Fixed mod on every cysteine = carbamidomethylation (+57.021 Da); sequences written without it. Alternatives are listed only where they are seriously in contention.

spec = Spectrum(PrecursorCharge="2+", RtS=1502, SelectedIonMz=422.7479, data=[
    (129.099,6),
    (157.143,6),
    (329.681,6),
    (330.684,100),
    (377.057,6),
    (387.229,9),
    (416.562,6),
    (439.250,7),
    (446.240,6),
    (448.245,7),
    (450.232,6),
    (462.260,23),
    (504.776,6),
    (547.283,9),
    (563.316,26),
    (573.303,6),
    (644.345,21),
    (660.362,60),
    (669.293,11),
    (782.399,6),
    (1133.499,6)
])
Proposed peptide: ALPTSSRL
Confidence: 99%
PTMs: none | Precursor mass error: -0.2 ppm | Intensity explained: 65% | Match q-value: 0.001 | Protein match: Sodium-dependent glucose transporter 1A (Mfsd4b1, Q8VCV9) | Protein's organism: Mus musculus | Measured neutral mass: 843.481 Da | Order not fixed by the main ion series: S5-L8
Identified fragments:
mz,ion
330.68,y6++
660.36,y6+
563.32,y5+
462.26,y4+
387.23,y7++

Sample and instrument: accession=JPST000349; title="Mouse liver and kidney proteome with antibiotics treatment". The biological source of the sample is Mus musculus. Digestion was done with trypsin. Spectra were acquired on TripleTOF 5600.